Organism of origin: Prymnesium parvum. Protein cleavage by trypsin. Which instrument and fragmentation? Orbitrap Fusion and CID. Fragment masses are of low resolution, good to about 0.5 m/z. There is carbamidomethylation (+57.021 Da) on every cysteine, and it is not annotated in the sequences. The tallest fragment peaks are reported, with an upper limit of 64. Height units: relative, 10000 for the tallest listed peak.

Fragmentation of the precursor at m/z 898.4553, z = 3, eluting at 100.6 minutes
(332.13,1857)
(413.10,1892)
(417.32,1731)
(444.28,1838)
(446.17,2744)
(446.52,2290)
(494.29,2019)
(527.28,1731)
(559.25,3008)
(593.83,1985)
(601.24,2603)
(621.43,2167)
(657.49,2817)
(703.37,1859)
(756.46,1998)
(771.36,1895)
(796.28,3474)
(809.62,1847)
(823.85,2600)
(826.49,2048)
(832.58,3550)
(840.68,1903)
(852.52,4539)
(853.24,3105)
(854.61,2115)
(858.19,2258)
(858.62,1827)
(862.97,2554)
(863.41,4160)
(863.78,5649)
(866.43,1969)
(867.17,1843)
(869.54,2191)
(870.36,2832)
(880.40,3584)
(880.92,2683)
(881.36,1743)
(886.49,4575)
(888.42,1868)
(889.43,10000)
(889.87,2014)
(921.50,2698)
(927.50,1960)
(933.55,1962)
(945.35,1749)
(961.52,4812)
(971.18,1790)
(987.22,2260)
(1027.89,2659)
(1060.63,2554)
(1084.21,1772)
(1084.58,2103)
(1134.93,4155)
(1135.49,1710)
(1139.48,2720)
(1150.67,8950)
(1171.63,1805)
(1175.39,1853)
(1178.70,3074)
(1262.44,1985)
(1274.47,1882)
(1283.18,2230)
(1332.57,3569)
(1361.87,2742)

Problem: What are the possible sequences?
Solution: (pyro)-QLLSTLNVHCIVASNVEEEKPMAK, 0.99

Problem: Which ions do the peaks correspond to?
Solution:
332.13 → y3-NH3
446.17 → y4
621.43 → b6-H2O
703.37 → y6
832.58 → y7
852.52 → b8
853.24 → y15^2+
858.19 → b16-H2O^2+
867.17 → b16^2+
921.50 → y16^2+
961.52 → y8
971.18 → y17^2+
987.22 → b18-H2O^2+
1027.89 → y18^2+
1060.63 → y9 or b19^2+
1084.58 → y19^2+
1134.93 → y20^2+
1178.70 → y21^2+
1274.47 → b23^2+
1332.57 → y12
1361.87 → b12

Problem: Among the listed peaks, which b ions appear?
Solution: b8, b12, b16 and b23.

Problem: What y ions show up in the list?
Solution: y4, y6, y7, y8, y12, y15, y16, y17, y18, y19, y20 and y21.

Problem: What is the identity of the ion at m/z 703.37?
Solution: The peak at m/z 703.37 comes from y6, that is, the last 6 residues (EKPMAK), charge 1+.